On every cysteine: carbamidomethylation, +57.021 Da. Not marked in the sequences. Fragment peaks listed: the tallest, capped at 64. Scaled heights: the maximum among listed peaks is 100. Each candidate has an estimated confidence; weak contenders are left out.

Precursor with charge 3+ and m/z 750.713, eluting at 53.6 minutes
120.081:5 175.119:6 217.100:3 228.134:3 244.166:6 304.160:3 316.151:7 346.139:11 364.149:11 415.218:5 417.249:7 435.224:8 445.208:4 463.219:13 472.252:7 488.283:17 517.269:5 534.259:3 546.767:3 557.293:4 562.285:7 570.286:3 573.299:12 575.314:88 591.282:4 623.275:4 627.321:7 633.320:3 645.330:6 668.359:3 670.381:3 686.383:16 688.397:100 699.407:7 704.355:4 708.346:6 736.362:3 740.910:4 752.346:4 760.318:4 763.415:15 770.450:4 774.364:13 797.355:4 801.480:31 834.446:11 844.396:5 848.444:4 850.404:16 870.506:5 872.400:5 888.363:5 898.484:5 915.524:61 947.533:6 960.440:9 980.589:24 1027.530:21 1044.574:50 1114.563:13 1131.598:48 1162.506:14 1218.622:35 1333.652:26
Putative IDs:
#1 FSEVVAGLNDSSENLLSAIER (very strong)
Mods: none
Elemental formula: C96H156N26O36
Intensity explained: 70%
Cleavages seen: 16 of 20
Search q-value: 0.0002
From protein: inositol-3-phosphate synthase (PPAR00522_LOCUS19933, A0A7S0VHK9)
Observed mass: 2249.117 Da
Order not shown by the fragments: F1-E3, G7-N9
Peak labels: 175.119 = y1, 304.160 = y2, 417.249 = y3, 488.283 = y4, 575.314 = y5, 688.397 = y6, 801.480 = y7, 915.524 = y8, 1044.574 = y9, 1131.598 = y10, 1218.622 = y11, 1333.652 = y12, 364.149 = b3, 463.219 = b4, 562.285 = b5, 633.320 = b6, 670.381 = y6-18, 1027.530 = y9-17, 1114.563 = y10-17, 557.293 = y10-18^2, 346.139 = b3-18, 445.208 = b4-18, 435.224 = a4, 228.134 = int. LN, 316.151 = int. SEV, 415.218 = int. SEVV, 120.081 = immonium F

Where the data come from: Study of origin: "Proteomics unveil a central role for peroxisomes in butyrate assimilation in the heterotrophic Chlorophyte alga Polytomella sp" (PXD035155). The sample comes from Polytomella sp. SAG 198.80. Sample details: strain: SAG 198.80; material: cells; medium: HBP medium with butyrate (1 gC/L); time: exponential growth phase. The digestion used trypsin. The mass spectrometer was Q Exactive HF.